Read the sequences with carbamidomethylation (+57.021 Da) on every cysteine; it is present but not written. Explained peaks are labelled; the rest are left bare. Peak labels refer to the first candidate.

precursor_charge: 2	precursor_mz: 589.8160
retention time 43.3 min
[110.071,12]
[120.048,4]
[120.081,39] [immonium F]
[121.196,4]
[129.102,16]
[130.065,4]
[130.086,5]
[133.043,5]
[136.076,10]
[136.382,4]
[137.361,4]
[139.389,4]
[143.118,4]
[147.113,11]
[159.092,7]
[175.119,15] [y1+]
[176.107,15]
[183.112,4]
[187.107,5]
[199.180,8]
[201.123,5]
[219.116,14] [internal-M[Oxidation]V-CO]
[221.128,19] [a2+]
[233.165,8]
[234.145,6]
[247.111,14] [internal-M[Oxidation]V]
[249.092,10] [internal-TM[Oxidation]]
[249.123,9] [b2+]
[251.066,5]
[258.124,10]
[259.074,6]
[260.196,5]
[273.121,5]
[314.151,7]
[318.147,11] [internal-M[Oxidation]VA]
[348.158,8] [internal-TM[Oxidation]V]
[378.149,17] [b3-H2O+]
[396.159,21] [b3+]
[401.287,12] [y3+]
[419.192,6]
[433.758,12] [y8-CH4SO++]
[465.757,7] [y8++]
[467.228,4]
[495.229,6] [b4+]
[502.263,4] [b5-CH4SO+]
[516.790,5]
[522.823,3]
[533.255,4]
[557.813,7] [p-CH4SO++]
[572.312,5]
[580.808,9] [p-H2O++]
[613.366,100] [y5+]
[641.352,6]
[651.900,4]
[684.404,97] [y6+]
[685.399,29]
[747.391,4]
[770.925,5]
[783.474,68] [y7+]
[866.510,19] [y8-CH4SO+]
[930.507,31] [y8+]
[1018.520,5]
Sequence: FTM[Oxidation]VAPDLLR, probability 99%
Monoisotopic mass: 1177.6165 Da | Precursor error: +0.8 ppm | Intensity explained: 68% | Cleavages seen: 6 of 9 | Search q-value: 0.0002 | Measured neutral mass: 1177.617 Da | Stretches of unproven order: F1-T2, P6-D7

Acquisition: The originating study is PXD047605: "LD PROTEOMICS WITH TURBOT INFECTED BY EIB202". Organism: Scophthalmus maximus. Sample conditions: material: liver lipid droplets; time: 48 hours post-injection; treatment: PBS injection (control). For digestion, trypsin was used. For these measurements the instrument was Q Exactive HF and fragmentation was done by HCD.